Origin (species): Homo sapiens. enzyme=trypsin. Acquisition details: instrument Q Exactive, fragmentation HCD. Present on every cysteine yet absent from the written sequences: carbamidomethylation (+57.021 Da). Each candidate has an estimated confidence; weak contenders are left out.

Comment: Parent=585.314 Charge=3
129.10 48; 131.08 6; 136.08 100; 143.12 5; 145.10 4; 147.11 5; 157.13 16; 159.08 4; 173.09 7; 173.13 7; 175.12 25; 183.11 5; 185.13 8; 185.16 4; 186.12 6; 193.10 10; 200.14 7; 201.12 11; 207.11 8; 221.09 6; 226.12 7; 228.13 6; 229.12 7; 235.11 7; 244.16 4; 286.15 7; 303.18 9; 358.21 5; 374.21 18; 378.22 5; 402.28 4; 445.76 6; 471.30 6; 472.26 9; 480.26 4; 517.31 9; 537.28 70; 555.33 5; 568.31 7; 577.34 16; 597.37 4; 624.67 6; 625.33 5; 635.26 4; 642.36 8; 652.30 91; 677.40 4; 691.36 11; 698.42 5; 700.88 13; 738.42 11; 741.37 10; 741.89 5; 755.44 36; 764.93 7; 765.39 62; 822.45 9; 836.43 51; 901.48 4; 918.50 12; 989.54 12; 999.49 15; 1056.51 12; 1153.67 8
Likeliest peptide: TGKALNLGYALDYAQR
Estimated confidence: confident, 99%
Modifications: none; Chemical formula: C78H124N22O24; Calculated monoisotopic mass: 1752.9159 Da; Backbone bonds with an ion: 12 of 15; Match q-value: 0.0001; Organism: Homo sapiens; Residues whose order the peaks leave open: T1-G2, K3-A4, N6-L7
Labelled peaks:
129.10 48 (?); 131.08 6 (a2); 136.08 100 (immonium Y); 143.12 5 (?); 145.10 4 (?); 147.11 5 (?); 157.13 16 (AL-CO internal); 159.08 4 (b2); 173.09 7 (?); 173.13 7 (?); 175.12 25 (y1); 183.11 5 (?); 185.13 8 (AL internal); 185.16 4 (?); 186.12 6 (GK internal); 193.10 10 (GY-CO internal); 200.14 7 (KA internal); 201.12 11 (LD-CO internal); 207.11 8 (YA-CO internal); 221.09 6 (GY internal); 226.12 7 (?); 228.13 6 (LN internal); 229.12 7 (LD internal); 235.11 7 (YA internal); 244.16 4 (?); 286.15 7 (y2-NH3); 303.18 9 (y2); 358.21 5 (b4); 374.21 18 (y3); 378.22 5 (b8^2+); 402.28 4 (?); 445.76 6 (?); 471.30 6 (b5); 472.26 9 (?); 480.26 4 (?); 517.31 9 (?); 537.28 70 (y4); 555.33 5 (?); 568.31 7 (b6-NH3); 577.34 16 (?); 597.37 4 (?); 624.67 6 (?); 625.33 5 (?); 635.26 4 (?); 642.36 8 (?); 652.30 91 (y5); 677.40 4 (?); 691.36 11 (?); 698.42 5 (b7); 700.88 13 (?); 738.42 11 (b8-NH3); 741.37 10 (?); 741.89 5 (?); 755.44 36 (b8); 764.93 7 (?); 765.39 62 (y6); 822.45 9 (?); 836.43 51 (y7); 901.48 4 (b9-NH3); 918.50 12 (b9); 989.54 12 (b10); 999.49 15 (y8); 1056.51 12 (y9); 1153.67 8 (?)